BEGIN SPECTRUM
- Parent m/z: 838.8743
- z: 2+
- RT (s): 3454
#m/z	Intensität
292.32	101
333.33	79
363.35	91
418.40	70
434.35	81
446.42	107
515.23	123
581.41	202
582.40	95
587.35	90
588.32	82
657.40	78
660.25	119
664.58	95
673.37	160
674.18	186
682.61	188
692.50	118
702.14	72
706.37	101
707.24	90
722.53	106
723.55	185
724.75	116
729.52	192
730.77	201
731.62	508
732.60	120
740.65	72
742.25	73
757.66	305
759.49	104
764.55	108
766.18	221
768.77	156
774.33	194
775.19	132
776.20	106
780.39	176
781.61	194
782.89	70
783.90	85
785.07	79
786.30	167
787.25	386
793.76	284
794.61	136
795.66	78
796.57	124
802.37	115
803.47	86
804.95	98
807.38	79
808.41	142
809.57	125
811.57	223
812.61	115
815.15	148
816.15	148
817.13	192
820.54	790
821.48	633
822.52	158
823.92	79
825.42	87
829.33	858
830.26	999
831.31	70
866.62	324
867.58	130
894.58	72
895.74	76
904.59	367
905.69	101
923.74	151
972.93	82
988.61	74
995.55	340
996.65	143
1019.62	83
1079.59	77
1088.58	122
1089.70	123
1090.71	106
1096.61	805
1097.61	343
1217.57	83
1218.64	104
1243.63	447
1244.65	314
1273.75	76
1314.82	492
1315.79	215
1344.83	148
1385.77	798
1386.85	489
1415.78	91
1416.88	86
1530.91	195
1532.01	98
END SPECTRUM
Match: YKAAFTEC(+71.04)C(+57.02)QAADK
ID confidence: highly likely
Molecular formula: C71H109N19O24S2
Intensity explained: 43%
Backbone bonds with an ion: 12 of 13
Protein match: Albumin (ALB, P02768)
Organism: Homo sapiens
Measured neutral mass: 1675.734 Da
Residues whose order the peaks leave open: C9-Q10
Ion assignments:
| m/z | ion |
|---|---|
| 292.32 | b2 |
| 333.33 | y3 |
| 363.35 | b3 |
| 434.35 | b4 |
| 581.41 | b5 |
| 582.40 | b5 iso1 |
| 664.58 | b6-H2O |
| 682.61 | b6 |
| 692.50 | y6 |
| 757.66 | y13²⁺ |
| 811.57 | b7 |
| 812.61 | b7 iso1 |
| 830.26 | precursor-H2O²⁺ |
| 866.62 | y7 |
| 867.58 | y7 iso1 |
| 995.55 | y8 |
| 996.65 | y8 iso1 |
| 1079.59 | y9-NH3 |
| 1096.61 | y9 |
| 1097.61 | y9 iso1 |
| 1243.63 | y10 |
| 1244.65 | y10 iso1 |
| 1273.75 | b10 |
| 1314.82 | y11 |
| 1315.79 | y11 iso1 |
| 1344.83 | b11 |
| 1385.77 | y12 |
| 1386.85 | y12 iso1 |
| 1415.78 | b12 |
| 1416.88 | b12 iso1 |
| 1530.91 | b13 |
| 1532.01 | b13 iso1 |

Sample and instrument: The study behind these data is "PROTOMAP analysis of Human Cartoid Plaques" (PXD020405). Sample species: Homo sapiens. Sample conditions: material: carotid atherosclerotic plaque tissue; clinical group: carotid atherosclerosis; method: SDS-PAGE in-gel tryptic digest, label-free LC-MS/MS; fraction: gel band 8. Digestion of the proteins employed trypsin. The fragments were produced by CID. Fragments were measured at unit resolution, so match them within 0.5 m/z.